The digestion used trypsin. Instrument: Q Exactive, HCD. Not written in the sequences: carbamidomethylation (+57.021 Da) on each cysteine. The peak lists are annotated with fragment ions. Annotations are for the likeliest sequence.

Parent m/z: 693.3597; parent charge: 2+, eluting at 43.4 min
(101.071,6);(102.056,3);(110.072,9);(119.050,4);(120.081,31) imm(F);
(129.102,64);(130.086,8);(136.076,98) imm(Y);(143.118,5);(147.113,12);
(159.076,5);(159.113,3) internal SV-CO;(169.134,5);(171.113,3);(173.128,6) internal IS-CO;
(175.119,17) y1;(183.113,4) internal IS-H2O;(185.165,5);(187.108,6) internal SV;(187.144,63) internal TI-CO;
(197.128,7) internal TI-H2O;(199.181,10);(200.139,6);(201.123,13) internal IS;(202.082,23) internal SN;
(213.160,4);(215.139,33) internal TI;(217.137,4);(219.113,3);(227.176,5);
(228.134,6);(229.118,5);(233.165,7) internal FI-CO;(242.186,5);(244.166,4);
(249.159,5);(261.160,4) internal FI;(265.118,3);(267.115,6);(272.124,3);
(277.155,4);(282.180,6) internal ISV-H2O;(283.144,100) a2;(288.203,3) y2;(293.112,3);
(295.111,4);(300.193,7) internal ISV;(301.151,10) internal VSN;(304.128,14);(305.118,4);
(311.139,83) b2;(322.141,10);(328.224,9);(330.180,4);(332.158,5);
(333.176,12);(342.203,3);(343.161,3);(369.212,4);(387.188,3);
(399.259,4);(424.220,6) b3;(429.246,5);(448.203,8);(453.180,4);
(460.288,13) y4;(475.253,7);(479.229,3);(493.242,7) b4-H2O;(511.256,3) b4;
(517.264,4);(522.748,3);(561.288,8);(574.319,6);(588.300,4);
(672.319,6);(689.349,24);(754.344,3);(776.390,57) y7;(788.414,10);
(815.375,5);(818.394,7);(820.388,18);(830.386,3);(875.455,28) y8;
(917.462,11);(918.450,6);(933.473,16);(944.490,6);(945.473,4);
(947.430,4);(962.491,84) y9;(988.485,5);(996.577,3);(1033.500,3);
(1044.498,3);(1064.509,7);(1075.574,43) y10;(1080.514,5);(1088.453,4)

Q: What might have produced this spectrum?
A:
1) YFISVSNDATIR | 99%

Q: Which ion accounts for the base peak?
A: The peak at m/z 283.144 is assigned to a2, which represents the first 2 residues (YF), charge 1+, minus CO.

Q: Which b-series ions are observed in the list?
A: b2, b3 and b4.